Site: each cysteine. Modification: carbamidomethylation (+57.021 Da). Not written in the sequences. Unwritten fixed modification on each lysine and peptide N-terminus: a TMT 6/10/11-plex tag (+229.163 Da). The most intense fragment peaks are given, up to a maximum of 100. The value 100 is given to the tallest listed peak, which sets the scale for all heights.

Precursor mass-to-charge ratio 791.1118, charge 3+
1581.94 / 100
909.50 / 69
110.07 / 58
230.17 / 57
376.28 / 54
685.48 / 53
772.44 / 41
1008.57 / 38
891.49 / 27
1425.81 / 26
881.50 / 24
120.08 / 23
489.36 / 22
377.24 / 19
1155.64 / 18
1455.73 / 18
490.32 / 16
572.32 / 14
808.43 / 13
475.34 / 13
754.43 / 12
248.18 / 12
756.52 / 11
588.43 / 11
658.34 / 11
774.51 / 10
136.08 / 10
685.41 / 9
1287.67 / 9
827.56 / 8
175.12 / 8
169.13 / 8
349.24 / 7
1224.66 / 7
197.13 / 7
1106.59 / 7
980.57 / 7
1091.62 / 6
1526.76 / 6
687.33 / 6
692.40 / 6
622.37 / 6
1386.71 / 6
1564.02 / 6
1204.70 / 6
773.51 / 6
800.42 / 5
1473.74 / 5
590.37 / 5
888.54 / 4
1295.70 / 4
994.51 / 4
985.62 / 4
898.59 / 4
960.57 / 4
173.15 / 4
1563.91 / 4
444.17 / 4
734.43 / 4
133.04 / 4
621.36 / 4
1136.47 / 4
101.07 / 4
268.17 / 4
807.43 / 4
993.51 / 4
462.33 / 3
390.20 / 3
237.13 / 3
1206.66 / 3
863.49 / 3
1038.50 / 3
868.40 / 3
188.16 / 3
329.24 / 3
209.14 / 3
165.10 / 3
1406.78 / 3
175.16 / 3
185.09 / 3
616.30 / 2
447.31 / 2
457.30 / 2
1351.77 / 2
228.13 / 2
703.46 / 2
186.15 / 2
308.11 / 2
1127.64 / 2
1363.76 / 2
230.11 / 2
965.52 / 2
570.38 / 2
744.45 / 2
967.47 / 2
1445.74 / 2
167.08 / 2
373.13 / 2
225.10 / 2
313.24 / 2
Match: VGADLSHVFCASAAAPVIK [confident]
Modified residues: only the fixed ones
Molecular formula: C101[13C]8H177N25[15N]2O29S
Calculated mass: 2370.3135 Da
Mass error: +0.0 ppm
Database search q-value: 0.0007
Protein match: ATP-dependent (S)-NAD(P)H-hydrate dehydratase (NAXD, Q8IW45)
Protein positions: 99-117
Taxon: Homo sapiens
Neutral mass: 2370.314 Da
Peak labels: H immonium = 110.07 | F immonium = 120.08 | C(cam) immonium = 133.04 | int. PV-CO = 169.13 | int. PV = 197.13 | int. HV-CO = 209.14 | int. SH = 225.10 | int. ASA = 230.11 | intact tag = 230.17 | int. HV = 237.13 | int. APV = 268.17 | int. FC = 308.11 | b1 = 329.24 | y1 = 376.28 | b3 = 457.30 | y2 = 489.36 | b4 = 572.32 | y3 = 588.43 | b10²⁺ = 658.34 | b5 = 685.41 | y4 = 685.48 | a6 = 744.45 | b6-H2O = 754.43 | y5 = 756.52 | b6 = 772.44 | y6 = 827.56 | a7 = 881.50 | b7-H2O = 891.49 | y7 = 898.59 | b7 = 909.50 | a8 = 980.57 | y8 = 985.62 | b8 = 1008.57 | a9 = 1127.64 | b9 = 1155.64 | y11 = 1363.76 | b11 = 1386.71 | a12 = 1445.74 | b12-H2O = 1455.73 | b12 = 1473.74 | b13-H2O = 1526.76

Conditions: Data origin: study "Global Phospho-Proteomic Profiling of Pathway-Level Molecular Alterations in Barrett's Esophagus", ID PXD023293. The biological source of the sample is Homo sapiens. Pilot study mapping proteome and phosphoproteome changes in Barrett's esophagus lesions versus paired adjacent normal squamous tissue and biopsies from non-Barrett's patients. Two cohorts of ten biopsies each (discovery, deeply fractionated; validation, shallow) were TMT-multiplexed, with phosphopeptide enrichment. Conditions of this sample: material: esophageal biopsy; multiplexed: Barrett's esophagus, paired adjacent normal and non-Barrett's control biopsies. The protease here was trypsin. The instrument in this experiment was Q Exactive HF-X. Note that fragments of known charge are reported as if singly charged.